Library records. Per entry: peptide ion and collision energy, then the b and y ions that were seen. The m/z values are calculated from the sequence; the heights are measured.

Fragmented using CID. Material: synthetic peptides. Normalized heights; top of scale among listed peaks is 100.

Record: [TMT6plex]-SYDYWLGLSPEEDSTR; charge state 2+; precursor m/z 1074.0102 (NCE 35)
(317.202, 3) b1
(363.199, 19) y3
(460.701, 1) y8^2+
(478.226, 6) y4
(480.266, 6) b2
(595.292, 100) b3
(607.268, 11) y5
(736.311, 2) y6
(758.356, 29) b4
(833.364, 28) y7
(834.381, 9) y14^2+
(915.913, 2) y15^2+
(920.396, 39) y8
(944.435, 37) b5
(1033.480, 16) y9
(1057.519, 31) b6
(1090.501, 50) y10
(1114.541, 25) b7
(1203.585, 30) y11
(1227.625, 31) b8
(1314.657, 24) b9
(1389.664, 18) y12
(1540.752, 5) b11
(1552.728, 72) y13
(1667.755, 5) y14
(1669.795, 4) b12
(1784.822, 14) b13
(1830.818, 4) y15
(1972.901, 2) b15

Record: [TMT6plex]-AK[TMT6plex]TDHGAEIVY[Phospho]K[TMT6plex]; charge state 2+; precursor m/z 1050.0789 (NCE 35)
(376.276, 7) y1
(544.783, 1) y7^2+
(619.305, 13) y2
(634.854, 3) b8^2+
(658.465, 9) b2
(691.396, 1) b9^2+
(718.374, 11) y3
(740.930, 4) b10^2+
(759.513, 5) b3
(831.458, 13) y4
(862.445, 7) b11^2+
(874.540, 100) b4
(899.979, 7) y11^2+
(960.500, 4) y5
(1011.599, 17) b5
(1031.538, 42) y6
(1068.620, 4) b6
(1088.559, 14) y7
(1139.657, 5) b7
(1225.618, 66) y8
(1268.700, 11) b8
(1340.645, 3) y9
(1381.784, 10) b9
(1441.693, 5) y10
(1480.852, 11) b10
(1723.882, 3) b11

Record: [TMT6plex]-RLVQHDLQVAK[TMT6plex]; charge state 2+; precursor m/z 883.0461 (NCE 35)
(376.276, 16) y1
(386.271, 5) b1
(447.313, 22) y2
(489.788, 4) b6^2+
(499.355, 2) b2
(546.381, 15) y3
(598.424, 4) b3
(610.359, 8) b8^2+
(659.893, 3) b9^2+
(674.440, 8) y4
(695.412, 5) b10^2+
(726.482, 10) b4
(787.524, 88) y5
(863.541, 11) b5
(902.551, 14) y6
(978.568, 100) b6
(1039.610, 11) y7
(1091.652, 6) b7
(1167.668, 4) y8
(1219.711, 11) b8
(1266.737, 4) y9
(1318.779, 13) b9
(1379.821, 8) y10
(1389.816, 16) b10

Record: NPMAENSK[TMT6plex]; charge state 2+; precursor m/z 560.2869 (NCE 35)
(212.103, 8) b2
(343.143, 20) b3
(353.700, 2) y4^2+
(376.276, 44) y1
(389.219, 5) y5^2+
(414.181, 23) b4
(454.739, 33) y6^2+
(463.308, 38) y2
(503.265, 72) y7^2+
(543.223, 100) b5
(577.351, 48) y3
(657.266, 14) b6
(706.393, 64) y4
(744.298, 14) b7
(777.430, 64) y5
(908.471, 6) y6

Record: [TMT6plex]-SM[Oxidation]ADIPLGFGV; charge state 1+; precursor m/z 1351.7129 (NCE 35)
(464.238, 1) b2
(535.275, 2) b3
(589.334, 11) y6
(650.302, 66) b4
(702.419, 6) y7
(763.386, 100) b5
(860.439, 3) b6
(888.483, 2) y9
(973.523, 24) b7
(1030.544, 15) b8
(1035.518, 1) y10
(1177.612, 38) b9
(1234.634, 36) b10

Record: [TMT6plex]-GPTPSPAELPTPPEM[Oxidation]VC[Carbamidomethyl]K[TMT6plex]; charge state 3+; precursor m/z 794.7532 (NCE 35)
(376.276, 9) y1
(485.292, 9) b3
(504.756, 2) y6^2+
(536.306, 9) y2
(553.283, 99) y7^2+
(603.807, 4) y8^2+
(635.375, 4) y3
(652.333, 52) y9^2+
(669.377, 15) b5
(708.875, 11) y10^2+
(766.430, 6) b6
(773.396, 100) y11^2+
(782.410, 12) y4
(808.915, 1) y12^2+
(837.467, 4) b7
(857.441, 3) y13^2+
(900.957, 2) y14^2+
(911.453, 2) y5
(949.484, 3) y15^2+
(966.509, 26) b8
(1000.008, 2) y16^2+
(1008.506, 14) y6
(1048.534, 1) y17^2+
(1079.593, 73) b9
(1105.558, 27) y7
(1206.606, 2) y8
(1277.694, 34) b11
(1303.659, 15) y9
(1416.743, 1) y10

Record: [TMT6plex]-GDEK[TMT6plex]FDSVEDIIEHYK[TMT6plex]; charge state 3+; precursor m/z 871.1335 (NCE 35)
(338.703, 5) y3^2+
(376.276, 20) y1
(402.219, 11) b2
(403.224, 4) y4^2+
(444.763, 2) b4^2+
(459.766, 4) y5^2+
(516.308, 9) y6^2+
(518.297, 2) b5^2+
(531.261, 6) b3
(539.339, 32) y2
(573.821, 3) y7^2+
(575.811, 47) b6^2+
(619.327, 5) b7^2+
(638.343, 1) y8^2+
(668.861, 5) b8^2+
(676.398, 34) y3
(731.393, 18) y10^2+
(733.382, 18) b9^2+
(788.906, 3) y11^2+
(790.896, 100) b10^2+
(805.441, 26) y4
(847.438, 45) b11^2+
(903.980, 26) b12^2+
(918.525, 17) y5
(968.501, 56) b13^2+
(1031.609, 21) y6
(1035.588, 1) b5
(1037.031, 23) b14^2+
(1041.070, 9) y13^2+
(1105.591, 15) y14^2+
(1118.562, 17) b15^2+
(1146.636, 6) y7
(1150.615, 11) b6
(1163.104, 1) y15^2+
(1275.678, 4) y8
(1336.715, 2) b8
(1374.747, 1) y9
(1461.779, 17) y10
(1465.757, 3) b9
(1580.784, 5) b10
(1693.869, 2) b11
(1806.953, 1) b12
(1935.995, 3) b13

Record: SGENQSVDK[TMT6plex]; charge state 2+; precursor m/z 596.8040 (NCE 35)
(274.103, 3) b3
(376.276, 28) y1
(388.146, 6) b4
(403.234, 1) y5^2+
(460.256, 11) y6^2+
(491.303, 100) y2
(516.205, 21) b5
(524.777, 8) y7^2+
(553.288, 4) y8^2+
(590.371, 36) y3
(677.403, 53) y4
(702.305, 17) b7
(805.462, 9) y5
(817.332, 12) b8
(919.505, 6) y6

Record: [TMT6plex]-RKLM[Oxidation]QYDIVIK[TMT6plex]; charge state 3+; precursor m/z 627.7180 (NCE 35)
(188.642, 1) y1^2+
(257.687, 2) b2^2+
(314.229, 1) b3^2+
(351.260, 1) y4^2+
(376.276, 33) y1
(386.271, 3) b1
(387.747, 1) b4^2+
(451.776, 2) b5^2+
(489.360, 16) y2
(490.305, 8) y6^2+
(514.366, 16) b2
(533.307, 4) b6^2+
(554.334, 4) y7^2+
(588.428, 58) y3
(590.821, 16) b7^2+
(647.363, 100) b8^2+
(684.394, 1) y9^2+
(696.897, 13) b9^2+
(701.512, 2) y4
(748.441, 11) y10^2+
(753.439, 20) b10^2+
(774.486, 2) b4
(816.539, 7) y5
(1065.608, 1) b6

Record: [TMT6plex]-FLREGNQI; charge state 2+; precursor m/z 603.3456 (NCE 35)
(260.160, 2) y2
(358.688, 12) y6^2+
(374.203, 14) y3
(377.239, 24) b1
(388.237, 18) b4^2+
(415.230, 2) y7^2+
(416.748, 7) b5^2+
(431.225, 1) y4
(473.769, 28) b6^2+
(490.323, 39) b2
(537.798, 100) b7^2+
(560.267, 10) y5
(646.424, 7) b3
(716.369, 15) y6
(775.466, 3) b4
(829.453, 28) y7
(832.488, 7) b5
(946.531, 11) b6
(1074.589, 3) b7

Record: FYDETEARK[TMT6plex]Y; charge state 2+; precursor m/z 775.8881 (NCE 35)
(311.139, 2) b2
(426.166, 15) b3
(448.264, 7) y5^2+
(498.787, 33) y6^2+
(506.722, 6) b8^2+
(539.339, 28) y2
(563.309, 100) y7^2+
(620.822, 17) y8^2+
(656.256, 13) b5
(685.351, 50) b9^2+
(695.440, 9) y3
(702.354, 19) y9^2+
(766.477, 56) y4
(785.299, 2) b6
(895.520, 4) y5
(996.568, 7) y6
(1012.437, 11) b8
(1125.610, 4) y7
(1240.637, 7) y8

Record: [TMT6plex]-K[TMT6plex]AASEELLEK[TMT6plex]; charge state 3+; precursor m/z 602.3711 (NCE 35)
(294.218, 5) b1^2+
(329.736, 9) b2^2+
(365.255, 16) b3^2+
(376.276, 42) y1
(408.771, 10) b4^2+
(473.292, 45) b5^2+
(505.318, 63) y2
(537.813, 100) b6^2+
(538.805, 44) y7^2+
(574.324, 4) y8^2+
(587.428, 9) b1
(594.355, 89) b7^2+
(618.402, 49) y3
(650.897, 42) b8^2+
(658.465, 2) b2
(715.419, 27) b9^2+
(729.502, 3) b3
(731.486, 28) y4
(816.534, 9) b4
(860.529, 14) y5
(945.577, 3) b5
(989.572, 3) y6
(1074.620, 4) b6
(1076.604, 7) y7
(1147.641, 1) y8
(1187.704, 2) b7
(1218.678, 1) y9
(1300.788, 1) b8

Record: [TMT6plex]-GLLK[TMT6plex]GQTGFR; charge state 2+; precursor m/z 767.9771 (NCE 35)
(287.192, 25) b1
(333.172, 1) y6^2+
(379.209, 12) y3
(400.276, 25) b2
(464.323, 2) b5^2+
(480.257, 17) y4
(511.801, 5) y7^2+
(513.360, 28) b3
(528.352, 20) b6^2+
(568.343, 18) y8^2+
(578.876, 27) b7^2+
(607.387, 16) b8^2+
(608.315, 14) y5
(624.885, 21) y9^2+
(665.337, 67) y6
(680.921, 100) b9^2+
(870.618, 29) b4
(927.639, 19) b5
(1022.594, 27) y7
(1055.698, 32) b6
(1135.678, 36) y8
(1156.745, 6) b7
(1213.767, 10) b8
(1248.763, 12) y9
(1360.835, 71) b9

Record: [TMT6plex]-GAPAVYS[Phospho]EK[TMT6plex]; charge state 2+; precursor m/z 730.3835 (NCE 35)
(287.192, 15) b1
(358.229, 82) b2
(376.276, 55) y1
(455.282, 4) b3
(503.246, 6) y6^2+
(505.318, 94) y2
(526.319, 21) b4
(551.773, 6) y7^2+
(587.291, 1) y8^2+
(625.387, 41) b5
(672.317, 100) y3
(788.450, 21) b6
(835.380, 10) y4
(934.448, 9) y5
(1005.486, 48) y6
(1084.491, 9) b8
(1102.538, 47) y7
(1173.575, 4) y8